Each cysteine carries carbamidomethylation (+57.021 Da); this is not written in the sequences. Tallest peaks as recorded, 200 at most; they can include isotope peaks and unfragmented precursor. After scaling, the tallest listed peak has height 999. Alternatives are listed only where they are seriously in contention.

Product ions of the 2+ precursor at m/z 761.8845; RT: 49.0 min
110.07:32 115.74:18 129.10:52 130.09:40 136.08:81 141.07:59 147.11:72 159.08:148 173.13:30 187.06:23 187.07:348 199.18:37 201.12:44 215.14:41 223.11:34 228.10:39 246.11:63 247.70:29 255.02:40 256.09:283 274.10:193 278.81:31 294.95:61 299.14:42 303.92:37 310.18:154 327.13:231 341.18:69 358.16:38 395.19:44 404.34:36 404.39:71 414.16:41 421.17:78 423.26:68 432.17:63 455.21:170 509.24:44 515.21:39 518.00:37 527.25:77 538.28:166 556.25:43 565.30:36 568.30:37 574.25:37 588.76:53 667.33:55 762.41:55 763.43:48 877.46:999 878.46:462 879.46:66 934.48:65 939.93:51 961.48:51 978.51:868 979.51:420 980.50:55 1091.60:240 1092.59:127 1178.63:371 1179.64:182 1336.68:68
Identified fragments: 129.10 = y1-H2O | 130.09 = y1-NH3 | 136.08 = immonium Y | 147.11 = y1 | 159.08 = a2 | 173.13 = int SI-CO | 187.07 = b2 | 201.12 = int SI | 215.14 = int IT | 246.11 = a3 | 256.09 = b3-H2O | 274.10 = b3 | 310.18 = y2 | 327.13 = b4-H2O | 358.16 = int LED | 414.16 = b5-H2O | 423.26 = y3 | 432.17 = b5 | 455.21 = int PLED | 527.25 = b6-H2O | 538.28 = y4 | 568.30 = int PLEDL | 667.33 = y5 | 877.46 = y7 | 878.46 = y7 M+1 | 961.48 = y8-NH3 | 978.51 = y8 | 979.51 = y8 M+1 | 1091.60 = y9 | 1092.59 = y9 M+1 | 1178.63 = y10 | 1179.64 = y10 M+1 | 1336.68 = y12
Sequences that fit:
1. GESASITPLEDLYK (almost certain, 99%)
PTMs: none | Precursor error: -1.2 ppm | Matched intensity: 82% | Bond coverage: 11 of 13 | Neutral mass: 1521.754 Da | Residues whose order the peaks leave open: G1-E2, P8-L9

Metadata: Species of origin: Homo sapiens. Ion dissociation was performed by HCD.